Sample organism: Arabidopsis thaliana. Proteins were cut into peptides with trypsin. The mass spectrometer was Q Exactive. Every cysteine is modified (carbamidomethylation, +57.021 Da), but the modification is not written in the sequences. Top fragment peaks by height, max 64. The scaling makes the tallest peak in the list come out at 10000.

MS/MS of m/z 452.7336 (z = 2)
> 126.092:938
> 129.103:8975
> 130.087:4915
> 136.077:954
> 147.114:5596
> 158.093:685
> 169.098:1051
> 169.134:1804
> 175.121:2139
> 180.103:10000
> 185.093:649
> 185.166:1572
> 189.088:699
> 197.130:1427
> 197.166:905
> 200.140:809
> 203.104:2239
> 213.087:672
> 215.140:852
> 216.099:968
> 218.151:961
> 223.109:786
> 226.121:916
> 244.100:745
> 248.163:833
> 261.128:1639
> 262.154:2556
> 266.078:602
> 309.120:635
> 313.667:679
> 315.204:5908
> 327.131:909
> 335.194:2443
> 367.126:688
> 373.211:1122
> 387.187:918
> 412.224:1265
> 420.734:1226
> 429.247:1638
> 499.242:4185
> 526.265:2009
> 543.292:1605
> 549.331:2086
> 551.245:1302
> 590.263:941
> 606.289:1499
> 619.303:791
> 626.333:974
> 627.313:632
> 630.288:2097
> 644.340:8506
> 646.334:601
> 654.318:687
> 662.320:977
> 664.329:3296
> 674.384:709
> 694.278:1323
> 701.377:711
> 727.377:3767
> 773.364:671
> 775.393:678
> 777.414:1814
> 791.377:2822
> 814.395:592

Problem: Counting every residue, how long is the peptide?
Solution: Residues: 8.

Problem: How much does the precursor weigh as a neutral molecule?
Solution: 903.453 Da, calculated as (m/z − 1.00728) × 2.

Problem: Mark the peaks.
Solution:
y1 +K 147.114
y2 +A 218.151
y3 +P 315.204
y4 +N 429.247
y5 +N 543.292
y6 +T 644.340
y7 +M[Oxidation] 791.377
b2 +LM[Oxidation] 261.128
b5 +TNN 590.263
y1-H2O 129.103
y1-NH3 130.087
y2-H2O 200.140
y4-NH3 412.224
y5-NH3 526.265
y6-H2O 626.333
y6-NH3 627.313
y6-H2O^2 313.667
y7-CH4SO 727.377
y7-H2O 773.364
y7-H2O^2 387.187
b2-CH4SO 197.130
p-CH4SO^2 420.734

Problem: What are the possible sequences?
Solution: LM[Oxidation]TNNPAK (99%)

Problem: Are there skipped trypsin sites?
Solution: There are none.

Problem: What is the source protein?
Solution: Bifunctional riboflavin biosynthesis protein RIBA 1, chloroplastic (RIBA1, P47924), residues 478 to 485; the same sequence is also encoded elsewhere (other genes: 5).